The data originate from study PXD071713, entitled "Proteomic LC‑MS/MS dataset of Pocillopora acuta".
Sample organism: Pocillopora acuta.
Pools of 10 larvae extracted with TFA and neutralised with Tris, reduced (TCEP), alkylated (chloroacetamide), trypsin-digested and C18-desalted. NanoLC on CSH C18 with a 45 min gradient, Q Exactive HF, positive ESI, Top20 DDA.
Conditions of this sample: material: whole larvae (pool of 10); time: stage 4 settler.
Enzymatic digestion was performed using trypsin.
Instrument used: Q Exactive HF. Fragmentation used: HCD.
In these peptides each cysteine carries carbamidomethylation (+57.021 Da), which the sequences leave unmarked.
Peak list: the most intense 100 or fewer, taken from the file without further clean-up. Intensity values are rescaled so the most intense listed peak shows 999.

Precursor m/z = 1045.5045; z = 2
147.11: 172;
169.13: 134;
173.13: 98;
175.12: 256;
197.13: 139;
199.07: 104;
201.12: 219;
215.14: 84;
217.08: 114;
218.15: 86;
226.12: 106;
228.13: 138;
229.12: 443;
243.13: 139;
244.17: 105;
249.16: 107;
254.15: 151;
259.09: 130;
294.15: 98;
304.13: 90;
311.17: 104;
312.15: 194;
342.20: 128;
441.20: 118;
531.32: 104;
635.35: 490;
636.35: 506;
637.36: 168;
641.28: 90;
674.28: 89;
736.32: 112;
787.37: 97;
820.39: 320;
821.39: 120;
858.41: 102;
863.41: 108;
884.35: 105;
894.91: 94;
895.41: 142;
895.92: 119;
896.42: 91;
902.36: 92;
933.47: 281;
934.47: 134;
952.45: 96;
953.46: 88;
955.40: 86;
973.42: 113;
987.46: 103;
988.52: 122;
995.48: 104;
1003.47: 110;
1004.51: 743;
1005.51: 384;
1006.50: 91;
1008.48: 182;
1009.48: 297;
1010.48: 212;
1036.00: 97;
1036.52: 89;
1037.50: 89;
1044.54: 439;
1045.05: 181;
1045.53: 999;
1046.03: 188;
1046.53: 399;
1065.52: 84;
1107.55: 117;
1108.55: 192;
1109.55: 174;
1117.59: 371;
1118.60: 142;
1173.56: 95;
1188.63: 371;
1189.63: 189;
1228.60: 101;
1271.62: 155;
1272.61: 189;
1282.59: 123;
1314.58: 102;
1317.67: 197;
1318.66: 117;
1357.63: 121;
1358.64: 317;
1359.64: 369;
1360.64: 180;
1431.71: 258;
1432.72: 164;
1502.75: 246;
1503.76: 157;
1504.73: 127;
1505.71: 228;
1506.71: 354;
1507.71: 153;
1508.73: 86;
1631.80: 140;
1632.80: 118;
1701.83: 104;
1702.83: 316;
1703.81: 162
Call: ESIEEANEAIALCEAELAK
Match confidence: 99%
Mods: only the fixed ones
Molecular formula: C87H144N22O35S
Calculated monoisotopic mass: 2088.9885 Da
Intensity explained: 31%
Backbone bonds with an ion: 12 of 18
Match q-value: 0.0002
Protein: ATP synthase subunit d, mitochondrial (PMEA_00025873, A0AAU9W1Z4)
Protein positions: 103-121
Precursor neutral mass: 2088.994 Da
Residues whose order the peaks leave open: E1-S2, I3-E4, C13-L17
Explained peaks: 147.11 -> y1; 218.15 -> y2; 820.39 -> y7; 933.47 -> y8; 1004.51 -> y9; 1117.59 -> y10; 1188.63 -> y11; 1317.67 -> y12; 1431.71 -> y13; 1502.75 -> y14; 1631.80 -> y15; 217.08 -> b2; 973.42 -> b9; 201.12 -> y2-NH3; 199.07 -> b2-H2O; 312.15 -> b3-H2O; 441.20 -> b4-H2O; 641.28 -> b6-H2O; 955.40 -> b9-H2O; 821.39 -> y7 iso1; 934.47 -> y8 iso1; 1005.51 -> y9 iso1; 1006.50 -> y9 iso2; 1118.60 -> y10 iso1; 1189.63 -> y11 iso1; 1432.72 -> y13 iso1; 1503.76 -> y14 iso1; 1632.80 -> y15 iso1